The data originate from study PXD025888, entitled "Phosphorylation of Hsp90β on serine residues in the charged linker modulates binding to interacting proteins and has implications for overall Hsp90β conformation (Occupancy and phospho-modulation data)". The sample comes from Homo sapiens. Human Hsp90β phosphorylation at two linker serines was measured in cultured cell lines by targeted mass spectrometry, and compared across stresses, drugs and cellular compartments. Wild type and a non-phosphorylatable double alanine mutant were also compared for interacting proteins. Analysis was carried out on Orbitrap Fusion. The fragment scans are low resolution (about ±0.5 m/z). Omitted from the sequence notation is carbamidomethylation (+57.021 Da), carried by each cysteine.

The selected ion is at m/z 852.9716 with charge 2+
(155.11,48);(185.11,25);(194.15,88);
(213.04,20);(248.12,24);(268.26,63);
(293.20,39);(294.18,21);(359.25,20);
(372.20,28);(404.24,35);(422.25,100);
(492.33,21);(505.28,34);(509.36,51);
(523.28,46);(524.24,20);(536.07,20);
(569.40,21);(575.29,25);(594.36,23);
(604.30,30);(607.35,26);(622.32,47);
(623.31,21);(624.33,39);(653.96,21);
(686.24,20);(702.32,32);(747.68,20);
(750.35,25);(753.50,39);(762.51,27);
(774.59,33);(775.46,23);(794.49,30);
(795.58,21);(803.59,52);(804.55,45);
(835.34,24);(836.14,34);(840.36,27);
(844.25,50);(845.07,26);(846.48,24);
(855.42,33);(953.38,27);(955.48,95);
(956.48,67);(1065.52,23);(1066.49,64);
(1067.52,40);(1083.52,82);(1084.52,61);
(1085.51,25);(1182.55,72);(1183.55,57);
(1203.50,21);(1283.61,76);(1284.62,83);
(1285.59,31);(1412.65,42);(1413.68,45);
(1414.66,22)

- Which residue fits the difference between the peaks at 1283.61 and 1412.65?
  A difference of 129.04 is observed; it matches glutamate (E), residue mass 129.04.

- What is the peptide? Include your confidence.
  VGK[Label:13C(6)15N(2)]ETVQTTEDQILK[Label:13C(6)15N(2)] (confidence 99%)

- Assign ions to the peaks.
  422.25,b4+
955.48,y8+
1083.52,y9+
1283.61,y11+
1182.55,y10+
956.48,y8+ isotope
268.26,y2+
1084.52,y9+ isotope
1183.55,y10+ isotope
803.59,y14++
509.36,y4+
844.25,p-H2O++
155.11,y1+
622.32,b6+
523.28,b5+
1413.68,y12+ isotope
1412.65,y12+
753.50,y6+
624.33,y5+
293.20,b3+
404.24,b4-H2O+
505.28,b5-H2O+
604.30,b6-H2O+
794.49,y14-H2O++
607.35,y5-NH3+
750.35,b7+
1065.52,y9-H2O+
594.36,a6+
623.31,b6+ isotope
492.33,y4-NH3+
524.24,b5+ isotope